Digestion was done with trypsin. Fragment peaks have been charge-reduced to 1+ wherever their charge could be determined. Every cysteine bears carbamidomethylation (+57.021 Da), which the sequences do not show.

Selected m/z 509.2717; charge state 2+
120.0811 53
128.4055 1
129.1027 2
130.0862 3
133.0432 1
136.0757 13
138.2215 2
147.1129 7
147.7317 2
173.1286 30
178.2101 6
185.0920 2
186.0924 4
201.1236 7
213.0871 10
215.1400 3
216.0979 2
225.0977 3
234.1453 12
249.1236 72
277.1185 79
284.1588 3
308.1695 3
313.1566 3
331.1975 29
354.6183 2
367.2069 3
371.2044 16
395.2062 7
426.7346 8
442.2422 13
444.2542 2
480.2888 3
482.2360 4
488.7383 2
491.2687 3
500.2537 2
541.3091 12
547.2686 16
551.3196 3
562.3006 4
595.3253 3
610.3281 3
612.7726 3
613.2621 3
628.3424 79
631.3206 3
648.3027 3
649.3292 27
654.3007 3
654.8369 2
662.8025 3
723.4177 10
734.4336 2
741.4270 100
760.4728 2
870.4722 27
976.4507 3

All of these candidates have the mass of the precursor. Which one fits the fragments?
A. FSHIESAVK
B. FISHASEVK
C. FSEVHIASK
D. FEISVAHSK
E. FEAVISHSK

Answer: D (FEISVAHSK). Counting the matched b and y ions gives 2 for A, 2 for B, 3 for C, 9 for D and 6 for E.

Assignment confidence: firm, 99%
Ion assignments: 147.11 = y1, 234.15 = y2, 371.20 = y3, 442.24 = y4, 541.31 = y5, 628.34 = y6, 741.43 = y7, 870.47 = y8, 277.12 = b2, 129.10 = y1-H2O, 130.09 = y1-NH3, 610.33 = y6-H2O, 723.42 = y7-H2O, 426.73 = y8-H2O^2, 249.12 = a2, 173.13 = int(IS-CO), 201.12 = int(IS), 225.10 = int(HS), 308.17 = int(VAH), 395.21 = int(SVAH), 120.08 = F immonium